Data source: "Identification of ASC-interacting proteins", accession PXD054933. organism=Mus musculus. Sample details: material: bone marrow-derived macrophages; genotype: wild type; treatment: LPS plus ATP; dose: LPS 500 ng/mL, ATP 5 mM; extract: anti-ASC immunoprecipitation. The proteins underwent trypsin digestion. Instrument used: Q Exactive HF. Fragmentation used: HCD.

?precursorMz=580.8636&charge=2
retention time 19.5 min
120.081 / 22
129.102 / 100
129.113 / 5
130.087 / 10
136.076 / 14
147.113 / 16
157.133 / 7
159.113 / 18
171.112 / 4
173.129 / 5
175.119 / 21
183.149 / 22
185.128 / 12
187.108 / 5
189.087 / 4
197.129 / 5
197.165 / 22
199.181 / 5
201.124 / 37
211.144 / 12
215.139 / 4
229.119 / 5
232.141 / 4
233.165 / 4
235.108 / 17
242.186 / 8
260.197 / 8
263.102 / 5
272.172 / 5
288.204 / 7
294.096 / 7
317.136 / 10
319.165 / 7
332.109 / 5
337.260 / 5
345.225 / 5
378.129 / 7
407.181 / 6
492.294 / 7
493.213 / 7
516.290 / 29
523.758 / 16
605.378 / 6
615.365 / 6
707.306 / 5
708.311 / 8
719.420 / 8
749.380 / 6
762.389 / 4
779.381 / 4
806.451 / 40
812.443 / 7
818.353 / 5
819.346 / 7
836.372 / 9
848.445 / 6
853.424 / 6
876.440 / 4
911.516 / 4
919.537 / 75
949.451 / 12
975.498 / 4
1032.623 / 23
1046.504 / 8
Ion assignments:
y1 +R	175.12
y2 +G	232.14
y3 +L	345.23
y4 +F	492.29
y5 +L	605.38
y6 +N	719.42
y7 +S	806.45
y8 +I	919.54
y9 +I	1032.62
b2 +KI	242.19
b3-H2O	337.26
imm F	120.08
imm R	129.11
First choice: KIISNLFLGR 99%
Precursor mass error: +4.2 ppm | Explained intensity: 29% | Backbone bonds with an ion: 9 of 9 | Protein: Unconventional myosin-XVIIIa (Myo18a, Q9JMH9) | Precursor neutral mass: 1159.713 Da